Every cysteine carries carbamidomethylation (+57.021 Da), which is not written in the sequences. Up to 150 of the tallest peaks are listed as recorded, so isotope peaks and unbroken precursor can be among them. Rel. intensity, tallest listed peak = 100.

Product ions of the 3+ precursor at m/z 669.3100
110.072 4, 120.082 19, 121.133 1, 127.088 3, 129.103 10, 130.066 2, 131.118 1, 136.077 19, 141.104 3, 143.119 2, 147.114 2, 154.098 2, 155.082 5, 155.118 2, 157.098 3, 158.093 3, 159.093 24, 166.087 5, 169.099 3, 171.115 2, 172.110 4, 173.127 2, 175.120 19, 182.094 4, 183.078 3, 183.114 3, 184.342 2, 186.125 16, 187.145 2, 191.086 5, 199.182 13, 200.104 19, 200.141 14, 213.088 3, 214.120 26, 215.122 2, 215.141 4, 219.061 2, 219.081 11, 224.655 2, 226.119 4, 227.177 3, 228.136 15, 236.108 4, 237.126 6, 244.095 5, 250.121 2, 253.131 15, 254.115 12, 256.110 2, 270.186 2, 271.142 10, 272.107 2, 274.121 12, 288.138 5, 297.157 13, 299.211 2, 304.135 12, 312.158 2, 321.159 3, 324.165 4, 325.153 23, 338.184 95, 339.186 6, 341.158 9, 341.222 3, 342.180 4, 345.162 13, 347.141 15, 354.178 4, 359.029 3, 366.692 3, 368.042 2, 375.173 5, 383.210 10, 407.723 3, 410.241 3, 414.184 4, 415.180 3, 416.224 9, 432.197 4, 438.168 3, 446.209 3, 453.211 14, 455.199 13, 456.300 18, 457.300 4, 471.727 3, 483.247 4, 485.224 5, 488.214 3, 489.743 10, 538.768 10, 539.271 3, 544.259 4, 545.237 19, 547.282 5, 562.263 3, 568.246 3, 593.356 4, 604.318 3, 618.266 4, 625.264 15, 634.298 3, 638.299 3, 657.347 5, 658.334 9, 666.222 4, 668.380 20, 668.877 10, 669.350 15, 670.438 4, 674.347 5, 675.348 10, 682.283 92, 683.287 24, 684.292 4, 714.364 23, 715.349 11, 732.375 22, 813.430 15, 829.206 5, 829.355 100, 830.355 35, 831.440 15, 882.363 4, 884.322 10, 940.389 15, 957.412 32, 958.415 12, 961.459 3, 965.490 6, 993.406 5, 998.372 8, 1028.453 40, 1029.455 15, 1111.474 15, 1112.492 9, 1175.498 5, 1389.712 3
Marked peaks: y1 = 175.12, y2 = 338.18, y3 = 453.21, y4 = 568.25, y5 = 625.26, y6 = 682.28, y7 = 829.36, y7++ = 415.18, y8 = 957.41, y9 = 1028.45, y10 = 1175.50, b2 = 200.10, b3 = 271.14, b4 = 342.18, b6 = 562.26, b7 = 675.35, b8 = 732.38, b9 = 831.44, y1-NH3 = 158.09, y2-NH3 = 321.16, y8-NH3 = 940.39, b2-H2O = 182.09, b2-NH3 = 183.08, b3-H2O = 253.13, b3-NH3 = 254.12, b4-H2O = 324.17, b4-NH3 = 325.15, b5-NH3 = 488.21, b6-H2O = 544.26, b6-NH3 = 545.24, b7-H2O = 657.35, b8-H2O = 714.36, b8-NH3 = 715.35, b9-H2O = 813.43, b10-NH3 = 961.46, a2 = 172.11, internal GV-CO = 129.10, internal GL-CO = 143.12, internal GV = 157.10, internal GL = 171.12, internal M[Oxidation]A-CO = 191.09, internal AAA = 214.12, internal M[Oxidation]A = 219.08, internal GLG = 228.14, internal GVM[Oxidation] = 304.14, internal M[Oxidation]AQ = 347.14, internal GVM[Oxidation]A = 375.17, internal VM[Oxidation]AQ = 446.21, imm F = 120.08, imm Y = 136.08, internal AAA iso1 = 215.12, y2 iso1 = 339.19, y6 iso1 = 683.29, y6 iso2 = 684.29, y7 iso1 = 830.36, y8 iso1 = 958.42, y9 iso1 = 1029.46
Peptide call: QAAAYGLGVM[Oxidation]AQFGGDDYR
Confidence: 99%
Chemical formula: C87H128N24O29S
Error: +4.1 ppm
Intensity explained: 65%
Source protein: Ran-binding protein 6 (RANBP6, O60518)
Species: Homo sapiens
Measured neutral mass: 2004.908 Da

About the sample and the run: The sample comes from Homo sapiens. Proteins were proteolysed with trypsin. Frag. method: HCD.